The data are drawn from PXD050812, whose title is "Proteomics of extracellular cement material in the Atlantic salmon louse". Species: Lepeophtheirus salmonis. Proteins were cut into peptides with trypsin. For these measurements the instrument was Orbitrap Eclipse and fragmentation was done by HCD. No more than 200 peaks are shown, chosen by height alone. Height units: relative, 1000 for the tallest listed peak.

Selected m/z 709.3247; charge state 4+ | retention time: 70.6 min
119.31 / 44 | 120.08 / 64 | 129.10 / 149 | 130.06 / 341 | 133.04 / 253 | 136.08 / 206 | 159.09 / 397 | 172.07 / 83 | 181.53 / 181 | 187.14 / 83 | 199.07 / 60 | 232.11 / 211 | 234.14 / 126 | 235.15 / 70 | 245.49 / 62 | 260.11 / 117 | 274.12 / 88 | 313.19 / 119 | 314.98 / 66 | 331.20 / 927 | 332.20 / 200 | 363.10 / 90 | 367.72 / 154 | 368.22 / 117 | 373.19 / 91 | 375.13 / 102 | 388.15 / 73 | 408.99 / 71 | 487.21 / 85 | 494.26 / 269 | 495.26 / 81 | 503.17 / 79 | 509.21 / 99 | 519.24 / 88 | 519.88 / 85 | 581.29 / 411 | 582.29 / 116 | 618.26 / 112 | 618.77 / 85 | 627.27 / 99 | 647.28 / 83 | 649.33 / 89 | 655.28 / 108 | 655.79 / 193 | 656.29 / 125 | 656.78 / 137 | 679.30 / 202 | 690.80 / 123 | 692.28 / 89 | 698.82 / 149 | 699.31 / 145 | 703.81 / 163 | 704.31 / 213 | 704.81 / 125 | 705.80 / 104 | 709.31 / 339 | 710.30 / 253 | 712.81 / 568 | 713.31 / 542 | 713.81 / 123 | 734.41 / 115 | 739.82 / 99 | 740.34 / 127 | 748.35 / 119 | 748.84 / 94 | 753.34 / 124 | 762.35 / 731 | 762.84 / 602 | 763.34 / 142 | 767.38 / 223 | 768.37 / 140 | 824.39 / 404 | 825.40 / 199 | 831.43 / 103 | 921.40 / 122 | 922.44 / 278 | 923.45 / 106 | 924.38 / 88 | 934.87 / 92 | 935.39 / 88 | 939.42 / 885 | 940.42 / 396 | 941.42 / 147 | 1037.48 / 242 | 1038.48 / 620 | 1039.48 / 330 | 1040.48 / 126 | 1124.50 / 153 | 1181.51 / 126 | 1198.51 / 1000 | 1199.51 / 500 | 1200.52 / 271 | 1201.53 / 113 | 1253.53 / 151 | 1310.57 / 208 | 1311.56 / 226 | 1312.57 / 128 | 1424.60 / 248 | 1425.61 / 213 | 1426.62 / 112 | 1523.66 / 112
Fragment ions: 234.14 -> y_2, 331.20 -> y_3, 494.26 -> y_4, 581.29 -> y_5, 767.38 -> y_6, 824.39 -> y_7, 939.42 -> y_8, 1038.48 -> y_9, 1198.51 -> y_10, 649.33 -> b_5, 922.44 -> b_7, 1037.48 -> b_8, 519.24 -> b_8(2+), 1124.50 -> b_9, 1253.53 -> b_10, 627.27 -> b_10(2+), 1310.57 -> b_11, 655.79 -> b_11(2+), 1424.60 -> b_12, 712.81 -> b_12(2+), 1523.66 -> b_13, 762.35 -> b_13(2+), 129.10 -> y_1-H2O, 313.19 -> y_3-H2O, 921.40 -> y_8-H2O, 1181.51 -> y_10-NH3, 618.26 -> b_10-H2O(2+), 618.77 -> b_10-NH3(2+), 647.28 -> b_11-NH3(2+), 703.81 -> b_12-H2O(2+), 704.31 -> b_12-NH3(2+), 753.34 -> b_13-H2O(2+), 187.14 -> a_2, 172.07 -> internal GN, 232.11 -> internal C[+57.0215]V-CO, 260.11 -> internal C[+57.0215]V, 274.12 -> internal IC[+57.0215], 373.19 -> internal VIC[+57.0215], 375.13 -> internal C[+57.0215]VD, 388.15 -> internal SEGN, 133.04 -> imm(C(cam)), 136.08 -> imm(Y), 159.09 -> imm(W), 332.20 -> y_3 13C, 495.26 -> y_4 13C, 582.29 -> y_5 13C, 713.31 -> b_12(2+) 13C, 713.81 -> b_12(2+) 13C2, 762.84 -> b_13(2+) 13C, 763.34 -> b_13(2+) 13C2, 768.37 -> y_6 13C, 825.40 -> y_7 13C, 923.45 -> b_7 13C, 940.42 -> y_8 13C, 941.42 -> y_8 13C2, 1039.48 -> y_9 13C, 1199.51 -> y_10 13C, 1200.52 -> y_10 13C2, 1201.53 -> y_10 13C3, 1425.61 -> b_12 13C, 1426.62 -> b_12 13C2
Proposed peptide: LTDRYIC[+57.0215]DSEGNVIC[+57.0215]VDGWSYPSK (confidence 99%)
Elemental formula: C122H184N32O42S2
Theoretical neutral mass: 2833.2687 Da
Mass error: +0.3 ppm
Precursor neutral mass: 2833.270 Da
Residues whose order the peaks leave open: L1-Y5, I6-C7, S23-K24